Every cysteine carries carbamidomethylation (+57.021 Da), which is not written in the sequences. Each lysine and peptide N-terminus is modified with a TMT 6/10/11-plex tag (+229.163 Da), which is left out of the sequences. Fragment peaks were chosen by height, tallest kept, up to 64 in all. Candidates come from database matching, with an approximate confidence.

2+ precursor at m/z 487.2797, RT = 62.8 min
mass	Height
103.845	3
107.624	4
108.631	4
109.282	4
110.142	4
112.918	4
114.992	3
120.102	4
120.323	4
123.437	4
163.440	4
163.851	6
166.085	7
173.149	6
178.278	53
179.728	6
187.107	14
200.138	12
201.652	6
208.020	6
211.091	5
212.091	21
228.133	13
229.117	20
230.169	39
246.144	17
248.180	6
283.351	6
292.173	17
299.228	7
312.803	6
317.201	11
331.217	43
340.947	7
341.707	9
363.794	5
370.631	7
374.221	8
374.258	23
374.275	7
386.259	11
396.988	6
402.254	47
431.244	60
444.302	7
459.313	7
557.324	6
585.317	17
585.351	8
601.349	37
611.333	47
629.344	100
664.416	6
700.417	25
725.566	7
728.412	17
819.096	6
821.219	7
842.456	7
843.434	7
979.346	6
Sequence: SGGPTVNL
Est. probability: 98%
Other possibilities: -
Precursor error: +0.6 ppm; Share of listed intensity explained: 46%; Source protein: Prothrombin (F2, A0A8C0SEK6); Residues: 199-206; Precursor neutral mass: 972.545 Da; Specificity: one end was not made by the enzyme; Order not shown by the fragments: P4-T5
Fragment matches:
* 228.133 = y2-H2O
* 229.117 = y2-NH3
* 230.169 = cleaved tag
* 246.144 = y2
* 317.201 = b1
* 374.221 = b2
* 431.244 = b3
* 601.349 = a5
* 611.333 = b5-H2O
* 629.344 = b5
* 700.417 = a6
* 728.412 = b6
* 842.456 = b7

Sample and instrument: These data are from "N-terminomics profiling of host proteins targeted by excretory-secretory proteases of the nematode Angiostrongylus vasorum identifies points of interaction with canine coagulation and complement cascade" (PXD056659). Organisms in this study: Canis lupus familiaris and Angiostrongylus vasorum. Conditions of this sample: material: serum; health: healthy; tmt channels: Angiostrongylus vasorum ESP-treated and PBS control, 5 dogs each; extract: post-polymer N-terminal peptides (TAILS). Digestion was done with trypsin. Mass spectrometer: Orbitrap Fusion Lumos. Fragmentation method: HCD.